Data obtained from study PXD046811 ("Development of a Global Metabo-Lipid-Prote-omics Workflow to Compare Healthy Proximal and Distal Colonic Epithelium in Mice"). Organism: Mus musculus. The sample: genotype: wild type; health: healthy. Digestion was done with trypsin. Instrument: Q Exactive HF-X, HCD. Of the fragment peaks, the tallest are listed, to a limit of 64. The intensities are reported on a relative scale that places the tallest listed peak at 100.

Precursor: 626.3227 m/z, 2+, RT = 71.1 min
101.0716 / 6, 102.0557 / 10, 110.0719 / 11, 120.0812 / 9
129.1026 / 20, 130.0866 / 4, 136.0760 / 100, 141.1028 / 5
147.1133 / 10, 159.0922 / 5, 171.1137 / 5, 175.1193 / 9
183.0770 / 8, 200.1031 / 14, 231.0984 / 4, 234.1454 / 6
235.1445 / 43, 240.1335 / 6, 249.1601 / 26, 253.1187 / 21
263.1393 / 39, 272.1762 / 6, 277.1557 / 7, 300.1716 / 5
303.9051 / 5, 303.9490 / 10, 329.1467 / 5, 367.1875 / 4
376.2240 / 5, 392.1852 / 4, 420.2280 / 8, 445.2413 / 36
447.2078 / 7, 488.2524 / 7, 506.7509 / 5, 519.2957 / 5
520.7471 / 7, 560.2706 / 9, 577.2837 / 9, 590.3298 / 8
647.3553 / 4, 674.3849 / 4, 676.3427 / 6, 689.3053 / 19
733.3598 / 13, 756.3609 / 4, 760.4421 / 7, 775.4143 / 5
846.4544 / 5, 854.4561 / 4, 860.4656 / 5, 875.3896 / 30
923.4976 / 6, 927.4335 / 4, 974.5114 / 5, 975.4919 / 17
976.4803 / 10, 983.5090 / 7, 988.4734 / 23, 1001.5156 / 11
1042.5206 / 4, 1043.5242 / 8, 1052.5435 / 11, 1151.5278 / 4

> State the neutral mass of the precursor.
It is 1250.631 Da, since (m/z − 1.00728) × 2 gives that value.

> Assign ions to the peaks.
y1 +K (147.1133) | y3 +C(cam)L (420.2280) | y4 +V (519.2957) | y5 +Q (647.3553) | y6 +L (760.4421) | y7 +Y (923.4976) | y8 +E (1052.5435) | b2 +AQ (200.1031) | b3 +E (329.1467) | b6 +YLQ (733.3598) | y1-H2O (129.1026) | y1-NH3 (130.0866) | b2-NH3 (183.0770) | Imm-Q (101.0716) | Imm-E (102.0557) | Imm-Y (136.0760)

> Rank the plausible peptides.
AQEYLQVC(cam)LK (0.99)
Further peaks fit a co-eluting peptide: VYLWEDPNSK, charge 2, m/z 625.81; its peaks: y2 (234.1454) | b2 (263.1393) | b3 (376.2240) | y4 (445.2413) | y5 (560.2706) | y7 (875.3896) | y8 (988.4734)